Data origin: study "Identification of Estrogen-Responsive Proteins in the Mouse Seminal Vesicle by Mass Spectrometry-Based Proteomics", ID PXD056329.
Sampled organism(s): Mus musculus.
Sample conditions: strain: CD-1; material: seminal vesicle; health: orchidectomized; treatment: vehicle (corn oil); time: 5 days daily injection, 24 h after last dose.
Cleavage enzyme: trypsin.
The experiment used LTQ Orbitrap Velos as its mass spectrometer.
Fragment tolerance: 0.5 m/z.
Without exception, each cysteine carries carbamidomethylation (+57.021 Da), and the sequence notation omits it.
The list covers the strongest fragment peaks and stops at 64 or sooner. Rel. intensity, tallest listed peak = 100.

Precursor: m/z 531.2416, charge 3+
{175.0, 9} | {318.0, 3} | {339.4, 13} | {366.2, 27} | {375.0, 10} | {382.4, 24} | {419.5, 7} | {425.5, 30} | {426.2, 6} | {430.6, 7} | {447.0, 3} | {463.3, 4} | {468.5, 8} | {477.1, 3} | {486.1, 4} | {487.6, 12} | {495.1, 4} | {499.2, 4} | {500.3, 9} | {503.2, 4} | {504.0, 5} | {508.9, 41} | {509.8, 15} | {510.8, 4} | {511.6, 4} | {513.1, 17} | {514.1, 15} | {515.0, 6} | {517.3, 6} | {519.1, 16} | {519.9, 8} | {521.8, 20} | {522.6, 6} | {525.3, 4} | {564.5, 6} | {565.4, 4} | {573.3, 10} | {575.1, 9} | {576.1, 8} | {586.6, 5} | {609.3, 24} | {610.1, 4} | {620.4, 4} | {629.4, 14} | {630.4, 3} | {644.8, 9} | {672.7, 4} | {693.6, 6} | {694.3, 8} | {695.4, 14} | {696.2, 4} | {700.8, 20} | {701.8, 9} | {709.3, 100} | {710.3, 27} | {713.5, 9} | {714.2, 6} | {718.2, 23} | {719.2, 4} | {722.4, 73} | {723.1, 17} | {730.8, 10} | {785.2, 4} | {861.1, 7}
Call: MGEEERERAEAER (99%)
Chemical formula: C61H102N22O26S | Calculated mass: 1590.7056 Da | Mass error: -1.7 ppm | Bonds covered: 9 of 12 | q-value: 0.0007 | Source protein: Caldesmon 1 (Cald1, E9QA15) | Species: Mus musculus
Marked peaks: 175.0: y1, 375.0: y3, 575.1: y5, 366.2: y6++, 508.9: y8++, 573.3: y9++, 425.5: y10+++, 730.8: y12++, 318.0: b3, 447.0: b4, 609.3: b10++, 644.8: b11++, 709.3: b12++